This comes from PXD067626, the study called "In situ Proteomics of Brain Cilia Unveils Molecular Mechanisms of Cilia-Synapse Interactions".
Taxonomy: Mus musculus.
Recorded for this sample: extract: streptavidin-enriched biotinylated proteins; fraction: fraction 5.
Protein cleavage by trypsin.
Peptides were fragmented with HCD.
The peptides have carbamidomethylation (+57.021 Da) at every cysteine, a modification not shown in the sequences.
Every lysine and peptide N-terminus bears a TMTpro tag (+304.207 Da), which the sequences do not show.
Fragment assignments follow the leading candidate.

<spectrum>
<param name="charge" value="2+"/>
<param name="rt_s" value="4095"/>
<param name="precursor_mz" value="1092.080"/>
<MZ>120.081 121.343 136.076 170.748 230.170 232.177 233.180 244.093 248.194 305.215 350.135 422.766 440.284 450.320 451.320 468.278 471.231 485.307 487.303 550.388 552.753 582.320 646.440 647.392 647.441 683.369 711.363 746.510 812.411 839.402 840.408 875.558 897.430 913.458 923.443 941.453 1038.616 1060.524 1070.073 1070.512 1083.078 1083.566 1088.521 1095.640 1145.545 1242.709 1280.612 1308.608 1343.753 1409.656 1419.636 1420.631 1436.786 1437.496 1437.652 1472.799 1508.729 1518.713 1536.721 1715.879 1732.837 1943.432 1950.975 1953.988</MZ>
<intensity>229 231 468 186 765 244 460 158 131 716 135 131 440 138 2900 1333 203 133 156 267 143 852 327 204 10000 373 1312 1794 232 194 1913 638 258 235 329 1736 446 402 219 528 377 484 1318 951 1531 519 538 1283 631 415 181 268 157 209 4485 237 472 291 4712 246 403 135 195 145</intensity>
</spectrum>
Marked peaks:
- imm F, 120.081
- imm Y, 136.076
- int NE, 244.093
- whole tag, 305.215
- int GYE, 350.135
- a1, 440.284
- y1, 451.320
- b1, 468.278
- y2, 550.388
- b2, 582.320
- y3, 647.441
- a3, 683.369
- b3, 711.363
- y4, 746.510
- a4, 812.411
- b4, 840.408
- y5, 875.558
- a5, 913.458
- b5-H2O, 923.443
- b5, 941.453
- y6, 1038.616
- a6, 1060.524
- b6-H2O, 1070.512
- p-H2O++, 1083.078
- p-NH3++, 1083.566
- b6, 1088.521
- y7, 1095.640
- b7, 1145.545
- y8, 1242.709
- a8, 1280.612
- b8, 1308.608
- y9, 1343.753
- a9, 1409.656
- b9-H2O, 1419.636
- b9-NH3, 1420.631
- b9, 1437.652
- y10, 1472.799
- a10, 1508.729
- b10-H2O, 1518.713
- b10, 1536.721
- y12, 1715.879
- b12, 1732.837
Rank 1: YNEETFGYEVPVK 99%
Modifications: only the fixed ones
Theoretical neutral mass: 2182.1443 Da
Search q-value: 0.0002
Protein: Malectin (Mlec, Q6ZQI3)
Protein positions: 103-115
Precursor neutral mass: 2182.145 Da
Order not shown by the fragments: none